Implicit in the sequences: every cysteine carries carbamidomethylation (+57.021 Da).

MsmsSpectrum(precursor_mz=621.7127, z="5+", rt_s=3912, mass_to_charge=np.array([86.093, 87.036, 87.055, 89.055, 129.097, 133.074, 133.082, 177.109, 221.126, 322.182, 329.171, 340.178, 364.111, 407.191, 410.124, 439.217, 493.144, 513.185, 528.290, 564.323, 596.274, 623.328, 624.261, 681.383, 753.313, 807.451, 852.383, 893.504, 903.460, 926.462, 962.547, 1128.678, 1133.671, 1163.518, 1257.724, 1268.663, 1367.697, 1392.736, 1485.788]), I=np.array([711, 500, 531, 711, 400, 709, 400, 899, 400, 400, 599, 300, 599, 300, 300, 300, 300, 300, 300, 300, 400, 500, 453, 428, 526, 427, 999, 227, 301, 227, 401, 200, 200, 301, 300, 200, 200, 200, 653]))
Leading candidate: EHDELEVIDTPLEVDLEIAHLAYIEAK - about even
Observed mass: 3103.527 Da
Identified fragments:
y5 623.328
y7 807.451
y13 1485.788
b5 624.261
b6 753.313
b7 852.383
b10-H2O 1163.518

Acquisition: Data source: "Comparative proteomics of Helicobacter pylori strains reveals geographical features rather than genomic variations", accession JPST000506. Conditions of this sample: organism: Helicobacter pylori. enzyme=trypsin.